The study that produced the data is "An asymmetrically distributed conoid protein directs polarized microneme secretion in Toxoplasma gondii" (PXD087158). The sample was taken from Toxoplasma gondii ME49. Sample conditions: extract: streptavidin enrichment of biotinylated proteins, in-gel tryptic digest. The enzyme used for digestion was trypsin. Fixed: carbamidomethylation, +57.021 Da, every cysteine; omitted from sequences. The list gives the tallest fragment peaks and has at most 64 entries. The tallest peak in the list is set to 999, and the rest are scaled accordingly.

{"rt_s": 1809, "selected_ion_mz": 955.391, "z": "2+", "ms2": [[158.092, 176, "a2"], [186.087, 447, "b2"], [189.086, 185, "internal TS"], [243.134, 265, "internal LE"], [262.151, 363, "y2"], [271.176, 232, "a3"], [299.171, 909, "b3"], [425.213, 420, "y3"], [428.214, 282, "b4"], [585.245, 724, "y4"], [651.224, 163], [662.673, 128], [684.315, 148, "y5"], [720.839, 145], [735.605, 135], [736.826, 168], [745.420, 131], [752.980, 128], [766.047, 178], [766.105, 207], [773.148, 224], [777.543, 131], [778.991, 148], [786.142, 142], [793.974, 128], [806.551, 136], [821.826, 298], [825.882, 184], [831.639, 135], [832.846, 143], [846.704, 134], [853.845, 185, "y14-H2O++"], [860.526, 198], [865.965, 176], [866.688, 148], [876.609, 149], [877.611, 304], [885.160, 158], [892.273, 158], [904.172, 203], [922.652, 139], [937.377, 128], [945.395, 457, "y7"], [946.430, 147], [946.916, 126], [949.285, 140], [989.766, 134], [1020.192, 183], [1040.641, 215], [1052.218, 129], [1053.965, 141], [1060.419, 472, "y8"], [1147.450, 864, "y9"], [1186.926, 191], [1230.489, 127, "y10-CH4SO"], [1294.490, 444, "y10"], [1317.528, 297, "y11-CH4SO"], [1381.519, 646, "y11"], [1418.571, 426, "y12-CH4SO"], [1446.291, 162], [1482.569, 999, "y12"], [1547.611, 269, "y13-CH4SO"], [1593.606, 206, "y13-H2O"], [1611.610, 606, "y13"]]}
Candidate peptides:
1) NALETSM[Oxidation]SDCTVCYSR | firm
Mods: oxidation on M7
Formula: C74H120N22O31S3
Monoisotopic mass: 1908.7652 Da
Intensity explained: 61%
Cleavages seen: 12 of 15
Organism: Toxoplasma gondii
Order not fixed by the main ion series: N1-A2, C10-T11, S15-R16